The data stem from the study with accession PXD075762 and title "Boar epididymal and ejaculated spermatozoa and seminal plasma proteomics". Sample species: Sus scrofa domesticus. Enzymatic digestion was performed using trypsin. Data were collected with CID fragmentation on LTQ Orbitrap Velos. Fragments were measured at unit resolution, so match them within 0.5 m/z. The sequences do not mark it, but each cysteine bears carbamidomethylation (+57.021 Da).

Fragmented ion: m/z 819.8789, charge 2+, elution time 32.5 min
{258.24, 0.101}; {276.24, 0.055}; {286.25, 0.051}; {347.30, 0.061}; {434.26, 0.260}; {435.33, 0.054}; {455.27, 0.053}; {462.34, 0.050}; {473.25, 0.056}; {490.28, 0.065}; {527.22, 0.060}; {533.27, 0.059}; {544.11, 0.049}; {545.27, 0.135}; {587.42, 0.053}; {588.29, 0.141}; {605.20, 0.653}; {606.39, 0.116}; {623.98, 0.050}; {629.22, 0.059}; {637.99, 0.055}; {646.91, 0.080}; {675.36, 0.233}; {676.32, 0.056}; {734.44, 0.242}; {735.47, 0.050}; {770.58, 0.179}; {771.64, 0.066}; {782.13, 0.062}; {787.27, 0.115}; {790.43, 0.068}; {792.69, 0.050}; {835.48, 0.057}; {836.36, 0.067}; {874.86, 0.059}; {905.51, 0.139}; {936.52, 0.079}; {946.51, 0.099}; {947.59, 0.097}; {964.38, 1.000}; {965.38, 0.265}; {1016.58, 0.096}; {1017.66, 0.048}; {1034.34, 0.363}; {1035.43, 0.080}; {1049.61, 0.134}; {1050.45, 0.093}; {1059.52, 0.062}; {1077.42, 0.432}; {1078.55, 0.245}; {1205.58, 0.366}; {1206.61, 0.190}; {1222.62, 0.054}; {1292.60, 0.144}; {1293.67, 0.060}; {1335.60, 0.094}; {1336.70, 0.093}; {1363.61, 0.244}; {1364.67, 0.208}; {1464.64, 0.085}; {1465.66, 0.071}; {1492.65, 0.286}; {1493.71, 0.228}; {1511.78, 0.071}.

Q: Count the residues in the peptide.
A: 14 amino acid residues.

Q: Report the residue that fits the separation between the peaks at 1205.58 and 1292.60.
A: The gap comes to 87.02. The residue that fits is serine (S), residue mass 87.03.

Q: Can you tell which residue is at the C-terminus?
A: K, lysine.

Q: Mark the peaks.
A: 276.24 is y2 +EK, 347.30 is y3 +A, 434.26 is y4 +S, 675.36 is y6 +IQ, 905.51 is y8 +TE, 1034.34 is y9 +E, 286.25 is b2 +RE, 490.28 is b4 +GF, 605.20 is b5 +D, 734.44 is b6 +E, 835.48 is b7 +T, 964.38 is b8 +E, 1077.42 is b9 +I, 1205.58 is b10 +Q, 1292.60 is b11 +S, 646.91 is b11++, 1363.61 is b12 +A, 1492.65 is b13 +E, 545.27 is y5-NH3, 1016.58 is y9-H2O, 473.25 is b4-NH3, 588.29 is b5-NH3, 946.51 is b8-H2O, 1059.52 is b9-H2O, 462.34 is a4, 258.24 is a2 or y2-H2O, 1335.60 is y12-H2O or a12, 1464.64 is y13-H2O or a13, 435.33 is y4 isotope, 606.39 is b5 isotope, 676.32 is y6 isotope, 735.47 is b6 isotope, 965.38 is b8 isotope, 1017.66 is y9-H2O isotope, 1035.43 is y9 isotope, 1078.55 is b9 isotope, 1206.61 is b10 isotope, 1293.67 is b11 isotope, 1364.67 is b12 isotope, 1493.71 is b13 isotope

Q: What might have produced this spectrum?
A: REGFDETEIQSAEK
How sure: probable